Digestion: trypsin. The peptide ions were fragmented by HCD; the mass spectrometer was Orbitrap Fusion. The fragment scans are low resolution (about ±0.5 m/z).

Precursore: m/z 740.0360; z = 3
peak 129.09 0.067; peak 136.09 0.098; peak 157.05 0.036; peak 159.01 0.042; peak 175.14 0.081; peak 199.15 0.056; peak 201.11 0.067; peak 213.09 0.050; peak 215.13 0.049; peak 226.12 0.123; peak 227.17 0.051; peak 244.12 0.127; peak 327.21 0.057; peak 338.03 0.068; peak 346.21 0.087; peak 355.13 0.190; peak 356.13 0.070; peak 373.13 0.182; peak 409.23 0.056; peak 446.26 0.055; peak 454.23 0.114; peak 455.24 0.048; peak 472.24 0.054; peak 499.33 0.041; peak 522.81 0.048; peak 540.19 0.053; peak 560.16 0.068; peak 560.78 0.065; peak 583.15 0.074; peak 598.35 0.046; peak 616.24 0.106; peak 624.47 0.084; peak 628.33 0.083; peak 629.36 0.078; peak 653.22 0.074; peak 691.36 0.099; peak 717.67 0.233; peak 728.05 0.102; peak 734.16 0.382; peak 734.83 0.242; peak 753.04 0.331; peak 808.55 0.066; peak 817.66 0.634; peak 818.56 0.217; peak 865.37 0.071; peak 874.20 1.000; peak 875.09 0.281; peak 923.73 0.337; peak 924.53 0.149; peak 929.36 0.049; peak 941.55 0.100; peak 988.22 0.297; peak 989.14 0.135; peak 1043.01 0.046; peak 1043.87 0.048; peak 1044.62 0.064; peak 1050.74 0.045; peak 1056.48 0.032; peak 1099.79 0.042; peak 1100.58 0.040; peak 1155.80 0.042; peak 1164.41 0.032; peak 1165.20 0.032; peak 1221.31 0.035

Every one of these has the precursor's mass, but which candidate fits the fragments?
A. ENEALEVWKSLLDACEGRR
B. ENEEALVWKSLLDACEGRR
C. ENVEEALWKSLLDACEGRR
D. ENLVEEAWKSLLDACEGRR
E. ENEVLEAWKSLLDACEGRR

E

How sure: firm
Fragment assignments: 159.01 is W immonium | 175.14 is y1 | 226.12 is b2-H2O | 244.12 is b2 | 346.21 is y6²⁺ | 355.13 is b3-H2O | 373.13 is b3 | 454.23 is b4-H2O | 472.24 is b4 | 499.33 is y4-H2O | 616.24 is y16³⁺ | 624.47 is y11²⁺ | 691.36 is y6 | 717.67 is y12²⁺ | 734.16 is p-H2O³⁺ | 753.04 is y13²⁺ | 817.66 is y14²⁺ | 874.20 is y15²⁺ | 923.73 is y16²⁺ | 988.22 is y17²⁺